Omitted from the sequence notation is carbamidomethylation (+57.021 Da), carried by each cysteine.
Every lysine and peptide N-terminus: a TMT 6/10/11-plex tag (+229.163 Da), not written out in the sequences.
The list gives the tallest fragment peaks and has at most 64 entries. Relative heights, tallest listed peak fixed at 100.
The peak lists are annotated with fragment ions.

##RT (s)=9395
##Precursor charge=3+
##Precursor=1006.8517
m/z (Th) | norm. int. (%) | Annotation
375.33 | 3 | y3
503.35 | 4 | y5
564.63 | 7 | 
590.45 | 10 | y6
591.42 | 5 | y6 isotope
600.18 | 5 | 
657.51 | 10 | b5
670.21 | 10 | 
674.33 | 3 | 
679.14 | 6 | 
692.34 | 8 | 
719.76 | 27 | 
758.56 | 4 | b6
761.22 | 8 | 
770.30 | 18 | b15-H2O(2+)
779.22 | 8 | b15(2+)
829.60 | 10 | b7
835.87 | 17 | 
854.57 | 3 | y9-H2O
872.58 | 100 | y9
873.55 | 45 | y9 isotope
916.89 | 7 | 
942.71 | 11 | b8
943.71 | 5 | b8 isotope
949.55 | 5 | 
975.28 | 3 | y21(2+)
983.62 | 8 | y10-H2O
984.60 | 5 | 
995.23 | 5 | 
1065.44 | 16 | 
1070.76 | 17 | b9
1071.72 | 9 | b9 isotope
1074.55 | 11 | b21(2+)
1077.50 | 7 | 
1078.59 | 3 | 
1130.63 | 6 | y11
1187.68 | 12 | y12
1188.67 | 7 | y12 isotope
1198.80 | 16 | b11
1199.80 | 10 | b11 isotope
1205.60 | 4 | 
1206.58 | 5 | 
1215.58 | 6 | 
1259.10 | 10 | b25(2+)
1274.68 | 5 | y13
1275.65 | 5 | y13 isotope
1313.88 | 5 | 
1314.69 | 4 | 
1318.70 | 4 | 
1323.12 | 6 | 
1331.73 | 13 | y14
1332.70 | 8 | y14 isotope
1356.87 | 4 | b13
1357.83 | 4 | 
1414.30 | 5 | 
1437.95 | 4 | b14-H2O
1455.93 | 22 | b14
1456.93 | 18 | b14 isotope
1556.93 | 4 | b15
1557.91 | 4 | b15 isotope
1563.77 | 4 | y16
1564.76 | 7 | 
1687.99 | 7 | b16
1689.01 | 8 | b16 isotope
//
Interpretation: TGGLVTALQGAGTVTMGSGEEPGQSGASLR
Probability: 0.99
Other contenders: n/a
Modifications: only the fixed ones
Elemental formula: C122[13C]4H213N36[15N]O46S
Calculated monoisotopic mass: 3017.5291 Da
Explained intensity: 70%
Bonds covered: 17 of 29
Protein: Protein mono-ADP-ribosyltransferase PARP10 (PARP10, Q53GL7)
Location: 280-309

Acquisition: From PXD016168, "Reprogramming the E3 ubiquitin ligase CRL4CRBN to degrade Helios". Species of origin: Homo sapiens. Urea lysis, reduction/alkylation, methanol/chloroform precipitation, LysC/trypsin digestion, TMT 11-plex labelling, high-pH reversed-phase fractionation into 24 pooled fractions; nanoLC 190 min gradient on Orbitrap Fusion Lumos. Sample conditions: run type: fraction series; strain: Jurkat; material: cells; health: T-cell acute lymphoblastic leukemia cell line; time: 4 hours; tmt channels: vehicle (DMSO) x3, ALV1 1 µM, ALV2 1 µM; fraction: 19. The enzyme used for digestion was trypsin. Fragmentation was carried out by CID, with Orbitrap Fusion Lumos as the instrument. Low-resolution MS/MS; allow 0.5 m/z on fragment masses.